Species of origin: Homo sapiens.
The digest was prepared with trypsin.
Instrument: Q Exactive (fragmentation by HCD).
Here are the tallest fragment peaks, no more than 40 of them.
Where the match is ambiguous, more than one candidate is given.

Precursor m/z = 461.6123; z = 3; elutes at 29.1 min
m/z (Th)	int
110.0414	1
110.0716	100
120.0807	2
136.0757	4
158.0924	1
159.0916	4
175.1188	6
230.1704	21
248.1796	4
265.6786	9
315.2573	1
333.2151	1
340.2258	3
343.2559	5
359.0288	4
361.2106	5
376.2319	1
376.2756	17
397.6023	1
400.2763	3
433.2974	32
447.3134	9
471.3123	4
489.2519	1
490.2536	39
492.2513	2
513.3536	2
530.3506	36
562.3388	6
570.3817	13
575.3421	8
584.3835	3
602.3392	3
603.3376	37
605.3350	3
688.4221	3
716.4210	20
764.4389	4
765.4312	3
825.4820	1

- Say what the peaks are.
  376.2756 -> y1, 433.2974 -> y2, 530.3506 -> y3, 265.6786 -> y3++, 361.2106 -> b1, 490.2536 -> b2, 603.3376 -> b3, 716.4210 -> b4, 333.2151 -> a1, 575.3421 -> a3, 688.4221 -> a4, 110.0716 -> imm. H, 230.1704 -> cleaved tag

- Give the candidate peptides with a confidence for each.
  [+229.1629]-MEILHPGK[+229.1629] (prob. 0.99)

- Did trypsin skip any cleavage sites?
  No missed cleavages.

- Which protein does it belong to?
  Complement component C6 (C6, P13671), residues 924 to 931.

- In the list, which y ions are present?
  y1, y2 and y3.